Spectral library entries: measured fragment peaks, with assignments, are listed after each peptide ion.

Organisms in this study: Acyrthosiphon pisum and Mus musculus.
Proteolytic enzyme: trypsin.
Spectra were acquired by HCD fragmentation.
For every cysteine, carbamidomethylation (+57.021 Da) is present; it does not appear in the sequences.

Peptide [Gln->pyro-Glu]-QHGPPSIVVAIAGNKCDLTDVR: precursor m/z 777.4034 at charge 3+
[110.071 23] = imm(H)
[126.128 11]
[127.087 14] = internal GP-28
[127.125 12]
[128.134 14]
[129.102 19]
[129.132 15]
[136.076 9]
[155.081 9] = internal GP
[175.119 21] = y1
[178.053 19]
[210.025 15]
[221.103 45] = a2
[249.098 56] = b2
[274.188 100] = y2
[306.120 36] = b3
[320.135 13]
[400.209 9] = b8(2+)
[403.173 12] = b4
[494.298 9] = internal PPSIV
[569.247 22] = b6-18
[603.346 22] = y5
[662.325 14]
[682.331 28] = b7-18
[700.341 20] = b7
[718.373 15] = y6
[799.410 39] = b8
[878.403 36] = y7
[898.478 22] = b9
[964.518 10] = y18(2+)
[969.515 22] = b10
[1006.499 10] = y8
[1013.044 12] = y19(2+)
[1120.542 9] = y9
[1177.563 45] = y10
[1248.601 53] = y11
[1361.684 23] = y12
[1432.722 28] = y13
[1531.790 17] = y14
[1630.860 10] = y15
Conf.: secure

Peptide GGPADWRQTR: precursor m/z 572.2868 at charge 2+
[112.087 6] = imm(R-17)
[115.086 6]
[120.081 6]
[127.086 5]
[141.102 8] = internal PA-28
[158.092 6] = y1-17
[169.097 5] = internal PA
[175.119 30] = y1
[210.025 8]
[212.103 17] = b3
[255.145 4]
[284.124 10] = internal PAD
[305.161 5]
[356.680 6]
[365.193 5] = y5-17(2+)
[373.706 100] = y5(2+)
[401.214 10]
[404.225 9] = y3
[506.751 16] = y8-17(2+)
[515.265 7] = y8(2+)
[535.262 5] = y9-17(2+)
[543.299 11] = y4-17
[543.775 4] = y9(2+)
[550.272 5]
[555.256 6]
[563.281 5] = parent-18(2+)
[563.773 9] = parent-17(2+)
[590.304 5]
[686.373 4]
[729.378 28] = y5-17
[740.347 5] = b7
[745.310 4]
[801.400 5]
[844.405 34] = y6-17
[872.438 5]
[902.450 5]
[915.442 30] = y7-17
[941.458 6]
[987.463 8]
[1012.496 4] = y8-17
Conf.: secure

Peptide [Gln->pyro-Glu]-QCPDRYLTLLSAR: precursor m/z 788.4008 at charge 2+
[110.071 23]
[126.128 32]
[127.125 39]
[128.128 39]
[128.134 39]
[129.066 21]
[129.131 45]
[134.148 17]
[158.092 25] = y1-17
[175.119 79] = y1
[183.149 18]
[210.025 21]
[211.144 19]
[260.107 20]
[310.213 18]
[352.162 53]
[404.124 18]
[451.320 22]
[546.830 100] = y9(2+)
[559.357 20] = y5
[640.251 19] = b5
[652.870 18] = y11(2+)
[660.404 44] = y6
[679.431 21]
[766.388 24]
[773.488 47] = y7
[779.396 27] = parent-18(2+)
[916.398 18] = b7
[936.552 62] = y8
[999.436 22] = b8-18
[1017.446 36] = b8
[1102.536 26] = a9
[1130.531 49] = b9
[1190.654 17] = y10-17
[1215.621 24] = a10
[1243.612 23] = b10
[1287.707 22] = y11-17
[1373.688 33] = a12
[1401.686 18] = b12
[1419.700 20]
Conf.: secure

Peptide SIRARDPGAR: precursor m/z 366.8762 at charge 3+
[110.071 4]
[112.022 7]
[112.087 9] = imm(R-17)
[115.087 8]
[116.071 6]
[129.102 4]
[154.086 5]
[155.082 4] = internal PG
[156.048 12]
[156.102 4]
[158.092 7] = y1-17
[173.128 57] = a2
[175.119 20] = y1
[200.619 9] = y4(2+)
[205.611 5]
[210.025 4]
[226.119 4] = internal PGA
[228.931 5]
[240.614 6]
[246.942 4]
[292.685 12] = b5(2+)
[303.178 13] = y3
[314.206 39]
[340.198 4] = b3-17
[350.199 47] = b6(2+)
[357.224 4] = b3
[371.701 8] = y7(2+)
[383.204 10] = y4-17
[400.230 100] = y4
[410.262 6]
[427.236 6] = b8(2+)
[441.239 23] = y8-17(2+)
[445.288 5]
[448.757 8]
[465.221 4]
[471.759 4]
[482.247 23]
[497.781 5] = y9-17(2+)
[595.331 10]
[682.363 14] = b6-17
Conf.: secure

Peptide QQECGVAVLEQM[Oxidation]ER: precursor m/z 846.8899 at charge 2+
[110.071 13]
[126.128 15]
[127.125 20]
[128.134 28]
[129.066 14]
[129.131 24]
[133.043 10] = imm(C(cam))
[134.148 13]
[146.092 14]
[167.019 12]
[175.119 23] = y1
[178.053 45]
[210.025 100]
[212.021 11]
[239.114 18] = b2-18
[240.098 34] = b2-17
[257.124 14] = b2
[368.157 14] = b3-18
[369.140 20] = b3-17
[495.183 23]
[548.643 18]
[548.977 15]
[586.192 10] = b5-17
[644.300 16] = y5-64
[708.296 13] = y5
[757.383 38] = y6-64
[797.369 11]
[805.882 41]
[821.381 27] = y6
[837.884 11] = parent-18(2+)
[856.451 32] = y7-64
[920.450 19] = y7
[927.489 79] = y8-64
[991.487 34] = y8
[1026.558 14] = y9-64
[1083.579 40] = y10-64
[1147.580 12] = y10
[1243.609 37] = y11-64
[1307.605 10] = y11
[1372.652 44] = y12-64
Conf.: secure